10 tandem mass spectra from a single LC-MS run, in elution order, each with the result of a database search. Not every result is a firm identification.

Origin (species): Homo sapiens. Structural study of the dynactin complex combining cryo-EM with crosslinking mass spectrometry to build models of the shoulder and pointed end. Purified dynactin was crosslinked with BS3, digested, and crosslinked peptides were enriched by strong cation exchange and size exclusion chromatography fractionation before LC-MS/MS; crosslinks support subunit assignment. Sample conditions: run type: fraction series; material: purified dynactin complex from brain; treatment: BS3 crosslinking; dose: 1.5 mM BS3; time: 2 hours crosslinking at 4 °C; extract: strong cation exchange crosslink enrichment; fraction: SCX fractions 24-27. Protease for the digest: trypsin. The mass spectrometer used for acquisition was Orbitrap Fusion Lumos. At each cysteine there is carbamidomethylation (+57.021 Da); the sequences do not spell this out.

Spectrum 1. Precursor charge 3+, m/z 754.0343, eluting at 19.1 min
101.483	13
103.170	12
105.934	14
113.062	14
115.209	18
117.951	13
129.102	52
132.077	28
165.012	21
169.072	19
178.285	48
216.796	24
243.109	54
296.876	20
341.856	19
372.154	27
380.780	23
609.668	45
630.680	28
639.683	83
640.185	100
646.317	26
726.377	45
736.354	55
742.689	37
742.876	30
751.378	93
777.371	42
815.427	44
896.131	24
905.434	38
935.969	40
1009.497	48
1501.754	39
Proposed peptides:
  NQEQMKPLEEKQEEERSK (prob. 0.90)
Precursor error: +0.4 ppm; Explained intensity: 43%; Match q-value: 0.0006; Protein match: 26S proteasome regulatory subunit 4 (PSMC1, P62191); Organism: Homo sapiens
Matched peaks: 129.102 y_1-H2O; 243.109 b_2; 372.154 b_3; 646.317 y_10²⁺; 742.876 y_12-NH3²⁺; 751.378 y_12²⁺; 777.371 y_6; 815.427 y_13²⁺; 905.434 y_7; 935.969 y_15-H2O²⁺; 1009.497 y_16²⁺; 1501.754 y_12

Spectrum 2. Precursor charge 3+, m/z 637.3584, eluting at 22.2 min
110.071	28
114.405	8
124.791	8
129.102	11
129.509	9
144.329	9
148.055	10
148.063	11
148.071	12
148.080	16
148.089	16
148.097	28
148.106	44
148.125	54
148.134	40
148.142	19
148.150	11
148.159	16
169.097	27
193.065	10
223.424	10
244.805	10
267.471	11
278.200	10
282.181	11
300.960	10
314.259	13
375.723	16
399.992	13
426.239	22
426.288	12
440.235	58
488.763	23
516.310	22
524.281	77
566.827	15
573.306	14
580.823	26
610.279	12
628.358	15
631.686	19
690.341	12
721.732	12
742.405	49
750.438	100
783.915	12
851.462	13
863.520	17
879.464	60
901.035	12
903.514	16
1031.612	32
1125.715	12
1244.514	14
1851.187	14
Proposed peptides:
  RLAQCLHPALPGGVHRK (prob. 0.90)
Precursor error: -2.5 ppm; Explained intensity: 49%; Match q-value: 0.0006; Protein match: Protein DOP1A (DOP1A, Q5JWR5); Organism: Homo sapiens
Matched peaks: 110.071 immonium H; 129.102 y_1-H2O; 169.097 internal PA; 282.181 internal PAL; 375.723 y_7²⁺; 440.235 b_7²⁺; 488.763 b_8²⁺; 516.310 y_10²⁺; 524.281 b_9²⁺; 580.823 b_10²⁺; 631.686 precursor-NH3³⁺; 742.405 b_6; 750.438 y_7; 863.520 y_8; 879.464 b_7; 1031.612 y_10

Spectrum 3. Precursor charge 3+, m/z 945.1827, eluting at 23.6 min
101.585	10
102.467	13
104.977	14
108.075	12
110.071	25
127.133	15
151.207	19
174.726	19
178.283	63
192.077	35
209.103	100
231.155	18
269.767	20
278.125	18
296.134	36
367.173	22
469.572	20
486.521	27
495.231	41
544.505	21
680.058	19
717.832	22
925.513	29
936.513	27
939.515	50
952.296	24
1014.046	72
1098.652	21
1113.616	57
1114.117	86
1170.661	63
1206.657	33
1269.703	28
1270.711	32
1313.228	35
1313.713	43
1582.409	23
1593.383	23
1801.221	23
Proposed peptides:
  AHSAQIAKPIRPGHYPASSPTAVHAIR (prob. 0.90)
Precursor error: +0.1 ppm; Explained intensity: 48%; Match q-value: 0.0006; Protein match: Kinesin heavy chain isoform 5C (KIF5C, O60282); Organism: Homo sapiens
Matched peaks: 110.071 immonium H; 209.103 b_2; 278.125 b_3-H2O; 296.134 b_3; 367.173 b_4; 495.231 b_5; 939.515 precursor-NH3³⁺; 1014.046 y_19²⁺; 1113.616 y_21²⁺; 1114.117 y_21²⁺ iso1; 1206.657 y_12; 1269.703 y_24²⁺; 1313.228 y_25²⁺

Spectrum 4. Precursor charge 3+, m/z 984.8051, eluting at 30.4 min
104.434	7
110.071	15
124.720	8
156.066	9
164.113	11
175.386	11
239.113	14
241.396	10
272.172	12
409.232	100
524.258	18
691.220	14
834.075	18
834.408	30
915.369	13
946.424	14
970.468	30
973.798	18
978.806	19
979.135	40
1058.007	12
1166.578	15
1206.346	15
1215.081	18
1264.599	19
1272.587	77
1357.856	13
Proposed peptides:
  HTVDQTRPGAFERETVITMSGDDHPR (prob. 0.60)
Matched peaks: 110.071 immonium H; 239.113 b_2; 272.172 y_2; 409.232 y_3; 524.258 y_4; 978.806 precursor-H2O³⁺; 979.135 precursor-NH3³⁺; 1058.007 y_19²⁺; 1215.081 b_22²⁺; 1272.587 b_23²⁺

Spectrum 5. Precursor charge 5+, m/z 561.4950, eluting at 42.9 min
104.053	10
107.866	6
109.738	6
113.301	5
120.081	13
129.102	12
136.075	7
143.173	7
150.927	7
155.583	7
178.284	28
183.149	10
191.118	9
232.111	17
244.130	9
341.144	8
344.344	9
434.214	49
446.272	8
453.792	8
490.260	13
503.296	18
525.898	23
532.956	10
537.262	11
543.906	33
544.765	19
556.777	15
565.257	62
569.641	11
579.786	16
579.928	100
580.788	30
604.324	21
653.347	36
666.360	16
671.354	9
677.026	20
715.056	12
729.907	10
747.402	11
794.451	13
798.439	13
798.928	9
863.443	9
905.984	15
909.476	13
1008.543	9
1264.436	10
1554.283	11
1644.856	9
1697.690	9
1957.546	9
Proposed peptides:
  RNYMPLAFSQHTIHVVDKYGLGTR (prob. 0.99)
Precursor error: -0.1 ppm; Explained intensity: 40%; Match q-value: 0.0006; Protein match: Isoform 3 of Dynactin subunit 4 (DCTN4, Q9UJW0-3); Organism: Homo sapiens
Matched peaks: 104.053 immonium M; 120.081 immonium F; 136.075 immonium Y; 434.214 b_3; 446.272 y_4; 503.296 y_5; 537.262 a_4; 565.257 b_4; 604.324 y_16³⁺; 653.347 y_17³⁺; 666.360 y_6; 677.026 y_18³⁺; 729.907 y_13²⁺; 794.451 y_7; 798.439 y_14²⁺; 905.984 y_16²⁺; 909.476 y_8; 1008.543 y_9

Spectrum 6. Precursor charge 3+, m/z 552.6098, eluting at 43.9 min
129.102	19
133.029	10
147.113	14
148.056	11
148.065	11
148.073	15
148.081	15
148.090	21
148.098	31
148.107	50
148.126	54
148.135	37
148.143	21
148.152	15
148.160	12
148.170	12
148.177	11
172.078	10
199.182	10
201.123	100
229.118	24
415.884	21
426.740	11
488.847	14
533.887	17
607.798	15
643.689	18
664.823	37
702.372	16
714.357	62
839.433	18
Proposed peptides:
  DIVNMLMHHDRFK (prob. 0.99)
Precursor error: +0.2 ppm; Explained intensity: 42%; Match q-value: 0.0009
Matched peaks: 129.102 y_1-H2O; 147.113 y_1; 201.123 a_2; 229.118 b_2; 607.798 y_9²⁺; 664.823 y_10²⁺; 702.372 y_5; 714.357 y_11²⁺; 839.433 y_6

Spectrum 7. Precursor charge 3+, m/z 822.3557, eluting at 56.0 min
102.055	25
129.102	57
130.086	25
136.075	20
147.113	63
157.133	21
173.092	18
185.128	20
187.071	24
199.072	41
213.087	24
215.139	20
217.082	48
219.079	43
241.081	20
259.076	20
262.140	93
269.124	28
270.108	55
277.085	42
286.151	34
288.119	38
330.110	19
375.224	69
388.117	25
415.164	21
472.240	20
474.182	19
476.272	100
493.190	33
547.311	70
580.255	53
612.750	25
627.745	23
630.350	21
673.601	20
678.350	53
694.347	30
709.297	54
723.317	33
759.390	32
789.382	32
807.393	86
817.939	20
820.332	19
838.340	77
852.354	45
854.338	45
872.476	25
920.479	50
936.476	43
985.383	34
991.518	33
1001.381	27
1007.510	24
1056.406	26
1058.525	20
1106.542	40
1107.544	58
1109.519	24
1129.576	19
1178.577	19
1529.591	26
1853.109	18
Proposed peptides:
  ERYMEEM(ox)ADTADAIEM(ox)ATLDK (prob. 0.90)
  ERYM(ox)EEM(ox)ADTADAIEMATLDK (prob. 0.05)
The site of the modification is ambiguous.
Precursor error: +0.4 ppm; Explained intensity: 66%; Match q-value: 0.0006; Protein match: Dynactin subunit 1 (DCTN1, Q14203); Organism: Homo sapiens
Matched peaks for the leading candidate: 102.055 a_1; 129.102 y_1-H2O; 130.086 y_1-NH3; 136.075 immonium Y; 147.113 y_1; 157.133 internal AI-CO; 173.092 internal TA; 185.128 internal AI; 187.071 internal AD; 199.072 internal DT-H2O; 215.139 internal TL; 217.082 internal DT; 219.079 internal M(ox)A; 259.076 internal EM(ox)-H2O; 262.140 y_2; 269.124 b_2-NH3; 270.108 internal ADT-H2O; 277.085 internal EM(ox); 286.151 b_2; 288.119 internal ADT; 375.224 y_3; 476.272 y_4; 493.190 b_7²⁺; 547.311 y_5; 580.255 b_4; 627.745 b_10-H2O²⁺; 630.350 y_6-CH4SO; 694.347 y_6; 709.297 b_5; 759.390 y_7-CH4SO; 820.332 b_6-H2O; 838.340 b_6; 872.476 y_8-CH4SO; 936.476 y_8; 985.383 b_7; 1007.510 y_9; 1056.406 b_8; 1129.576 y_11-CH4SO; 1529.591 b_13

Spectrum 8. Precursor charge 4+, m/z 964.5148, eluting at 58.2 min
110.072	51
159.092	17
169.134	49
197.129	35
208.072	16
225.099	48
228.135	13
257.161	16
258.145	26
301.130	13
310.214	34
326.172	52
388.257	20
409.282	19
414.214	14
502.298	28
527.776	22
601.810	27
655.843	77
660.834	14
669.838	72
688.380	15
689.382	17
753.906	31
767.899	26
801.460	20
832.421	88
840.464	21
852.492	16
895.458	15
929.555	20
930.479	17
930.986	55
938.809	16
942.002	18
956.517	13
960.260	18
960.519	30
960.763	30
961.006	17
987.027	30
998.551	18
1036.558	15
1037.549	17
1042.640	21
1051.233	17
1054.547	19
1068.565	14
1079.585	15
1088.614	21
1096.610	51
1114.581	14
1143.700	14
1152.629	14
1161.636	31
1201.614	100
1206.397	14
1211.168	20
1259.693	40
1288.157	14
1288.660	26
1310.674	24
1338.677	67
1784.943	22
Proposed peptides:
  SHFDGVRALAFHPVEPVLVTASEDHTLKLWNLQK (prob. 0.99)
Precursor error: +0.9 ppm; Explained intensity: 69%; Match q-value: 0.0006; Protein match: Striatin-3 (STRN3, Q13033); Organism: Homo sapiens
Matched peaks: 110.072 immonium H; 159.092 immonium W; 169.134 internal PV-CO; 197.129 internal PV; 225.099 b_2; 228.135 internal NL; 257.161 y_2-H2O; 258.145 y_2-NH3; 301.130 internal WN; 310.214 internal PVL; 326.172 internal PVE; 388.257 y_3; 409.282 internal PVLV; 414.214 internal LWN; 502.298 y_4; 527.776 b_10²⁺; 660.834 b_12-H2O²⁺; 669.838 b_12²⁺; 688.380 y_5; 689.382 y_11-H2O²⁺; 753.906 y_12-H2O²⁺; 767.899 b_14²⁺; 801.460 y_6; 832.421 b_15²⁺; 929.555 y_7; 930.479 b_17²⁺; 942.002 y_16²⁺; 960.260 precursor-NH3⁴⁺; 987.027 b_18²⁺; 998.551 y_17²⁺; 1036.558 b_19²⁺; 1042.640 y_8; 1054.547 b_10; 1096.610 y_19²⁺; 1143.700 y_9; 1152.629 y_20-NH3²⁺; 1201.614 b_11; 1288.157 b_24²⁺; 1288.660 b_24²⁺ iso1; 1310.674 a_12; 1338.677 b_12

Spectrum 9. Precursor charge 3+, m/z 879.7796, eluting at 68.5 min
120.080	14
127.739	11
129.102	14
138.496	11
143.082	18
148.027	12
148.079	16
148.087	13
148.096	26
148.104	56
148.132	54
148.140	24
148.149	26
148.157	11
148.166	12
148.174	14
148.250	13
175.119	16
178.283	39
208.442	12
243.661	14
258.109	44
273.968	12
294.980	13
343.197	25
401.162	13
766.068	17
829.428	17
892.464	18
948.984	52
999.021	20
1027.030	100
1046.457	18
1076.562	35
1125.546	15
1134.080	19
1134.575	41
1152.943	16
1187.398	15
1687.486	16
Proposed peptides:
  AADLDVGVNGQIEYVFGAATESVRR (prob. 0.90)
Precursor error: -0.9 ppm; Explained intensity: 36%; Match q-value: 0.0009; Protein match: Protocadherin-7 (PCDH7, O60245); Organism: Homo sapiens
Matched peaks: 120.080 immonium F; 143.082 b_2; 175.119 y_1; 258.109 b_3; 948.984 y_17²⁺; 1027.030 y_19²⁺; 1076.562 y_20²⁺; 1134.080 y_21²⁺; 1134.575 y_21²⁺ iso1

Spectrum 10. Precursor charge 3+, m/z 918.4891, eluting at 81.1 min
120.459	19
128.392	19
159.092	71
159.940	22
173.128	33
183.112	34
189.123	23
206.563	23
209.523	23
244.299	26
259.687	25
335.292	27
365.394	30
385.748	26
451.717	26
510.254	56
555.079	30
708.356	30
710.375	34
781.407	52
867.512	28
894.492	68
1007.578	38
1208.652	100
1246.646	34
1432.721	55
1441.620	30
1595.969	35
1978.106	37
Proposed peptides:
  ISAPQERLYSTWIGGSILASLDTFK (prob. 0.90)
Precursor error: +0.7 ppm; Explained intensity: 57%; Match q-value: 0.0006
Matched peaks: 159.092 immonium W; 173.128 a_2; 183.112 b_2-H2O; 510.254 y_4; 708.356 b_12-NH3²⁺; 710.375 y_6; 781.407 y_7; 894.492 y_8; 1007.578 y_9; 1208.652 y_12; 1246.646 b_11; 1432.721 b_12